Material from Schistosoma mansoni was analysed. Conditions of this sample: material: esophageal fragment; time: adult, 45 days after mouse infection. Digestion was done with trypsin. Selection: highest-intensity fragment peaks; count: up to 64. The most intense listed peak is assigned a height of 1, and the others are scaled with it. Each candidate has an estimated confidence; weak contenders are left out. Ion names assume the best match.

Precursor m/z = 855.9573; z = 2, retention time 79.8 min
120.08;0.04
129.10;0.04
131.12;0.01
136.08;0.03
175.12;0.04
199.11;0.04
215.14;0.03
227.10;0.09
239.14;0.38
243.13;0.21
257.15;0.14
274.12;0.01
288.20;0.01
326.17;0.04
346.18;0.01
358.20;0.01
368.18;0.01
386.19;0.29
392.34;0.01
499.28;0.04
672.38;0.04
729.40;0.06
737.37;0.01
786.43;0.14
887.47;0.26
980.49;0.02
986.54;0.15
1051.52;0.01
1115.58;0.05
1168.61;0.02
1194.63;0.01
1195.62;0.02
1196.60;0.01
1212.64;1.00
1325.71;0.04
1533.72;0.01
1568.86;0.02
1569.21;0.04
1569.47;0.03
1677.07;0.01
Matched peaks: 175.12 y1, 199.11 int(PT), 215.14 int(IE-CO), 227.10 int(PE), 239.14 b2-H2O, 243.13 int(IE), 257.15 b2, 288.20 y2, 326.17 int(PEV), 358.20 a3, 368.18 b3-H2O, 386.19 b3, 499.28 b4, 672.38 y5, 729.40 y6, 786.43 y7, 887.47 y8, 986.54 y9, 1115.58 y10, 1194.63 y11-H2O, 1195.62 y11-NH3, 1212.64 y11, 1325.71 y12
Call: [+42.0106]-TIELPEVTGGPTWIR
Conf.: 0.99
Runners-up: none close
Mods: acetylation on the N-terminus | Theoretical neutral mass: 1709.8988 Da | Precursor mass error: +0.7 ppm | Intensity explained: 90% | Cleavages seen: 11 of 14 | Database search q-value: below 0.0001 | Precursor neutral mass: 1709.900 Da | Order taken from the database: T1-I2, P11-W13